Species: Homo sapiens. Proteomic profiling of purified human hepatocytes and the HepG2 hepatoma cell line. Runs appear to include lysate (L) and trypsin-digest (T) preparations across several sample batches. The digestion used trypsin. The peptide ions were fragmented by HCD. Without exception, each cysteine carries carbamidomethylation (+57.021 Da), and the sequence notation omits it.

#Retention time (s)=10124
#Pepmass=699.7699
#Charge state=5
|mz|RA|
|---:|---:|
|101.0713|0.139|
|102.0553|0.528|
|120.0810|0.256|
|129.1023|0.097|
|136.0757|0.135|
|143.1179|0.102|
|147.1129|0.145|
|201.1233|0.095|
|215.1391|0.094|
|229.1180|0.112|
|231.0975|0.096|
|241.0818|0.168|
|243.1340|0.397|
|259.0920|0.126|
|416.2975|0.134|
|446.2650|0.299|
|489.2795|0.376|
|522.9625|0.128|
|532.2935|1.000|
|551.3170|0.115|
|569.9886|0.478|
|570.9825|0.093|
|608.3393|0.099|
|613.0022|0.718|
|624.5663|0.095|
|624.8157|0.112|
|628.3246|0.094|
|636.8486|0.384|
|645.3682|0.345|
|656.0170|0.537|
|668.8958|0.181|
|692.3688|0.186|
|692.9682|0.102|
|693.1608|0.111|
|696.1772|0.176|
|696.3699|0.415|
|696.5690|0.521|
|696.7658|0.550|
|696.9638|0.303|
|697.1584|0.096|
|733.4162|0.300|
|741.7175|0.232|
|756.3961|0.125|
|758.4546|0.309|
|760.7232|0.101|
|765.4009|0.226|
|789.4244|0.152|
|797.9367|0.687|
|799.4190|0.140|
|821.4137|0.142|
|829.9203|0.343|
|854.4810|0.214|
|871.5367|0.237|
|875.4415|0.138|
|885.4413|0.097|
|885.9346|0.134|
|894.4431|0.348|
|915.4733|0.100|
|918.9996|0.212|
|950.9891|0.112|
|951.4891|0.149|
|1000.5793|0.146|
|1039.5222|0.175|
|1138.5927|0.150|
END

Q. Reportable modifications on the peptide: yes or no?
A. None to report.

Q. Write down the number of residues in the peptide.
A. Residue count: 29.

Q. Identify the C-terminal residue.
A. It is lysine (K).

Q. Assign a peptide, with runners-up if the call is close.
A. RRLEARIAQLEEELEEEQGNTELINDRLK (prob. 0.99)

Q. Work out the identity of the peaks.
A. 532.2935 is b13³⁺, 613.0022 is b15³⁺, 797.9367 is b13²⁺, 696.7658 is parent-NH3⁵⁺+2i, 656.0170 is b16³⁺, 102.0553 is immonium E, 696.5690 is parent-NH3⁵⁺+i, 569.9886 is b14³⁺, 696.3699 is parent-NH3⁵⁺, 243.1340 is int. LE, 636.8486 is y11²⁺, 489.2795 is b12³⁺, 894.4431 is y15²⁺, 645.3682 is y5, 829.9203 is y14²⁺, 758.4546 is y6, 696.9638 is parent-NH3⁵⁺+3i, 733.4162 is b12²⁺, 446.2650 is b11³⁺, 871.5367 is y7, 741.7175 is b18³⁺, 765.4009 is y13²⁺, 854.4810 is b14²⁺, 918.9996 is b15²⁺, 692.3688 is y12-NH3²⁺, 668.8958 is b11²⁺, 1039.5222 is b17-NH3²⁺, 241.0818 is int. EE-H2O, 789.4244 is b13-NH3²⁺, 951.4891 is y16²⁺+i, 1000.5793 is y8, 147.1129 is y1, 821.4137 is y14-NH3²⁺, 101.0713 is immonium Q, 875.4415 is b22³⁺, 416.2975 is y3, 885.9346 is y15-NH3²⁺, 259.0920 is int. EE, 756.3961 is y13-H2O²⁺, 551.3170 is y9²⁺, 950.9891 is y16²⁺, 760.7232 is b19³⁺, 608.3393 is y10²⁺, 129.1023 is y1-H2O, 885.4413 is y15-H2O²⁺, 231.0975 is int. TE, 215.1391 is int. LE-CO

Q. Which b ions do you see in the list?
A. b11, b12, b13, b14, b15, b16, b18, b19 and b22.

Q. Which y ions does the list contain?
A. y1, y3, y5, y6, y7, y8, y9, y10, y11, y13, y14, y15 and y16.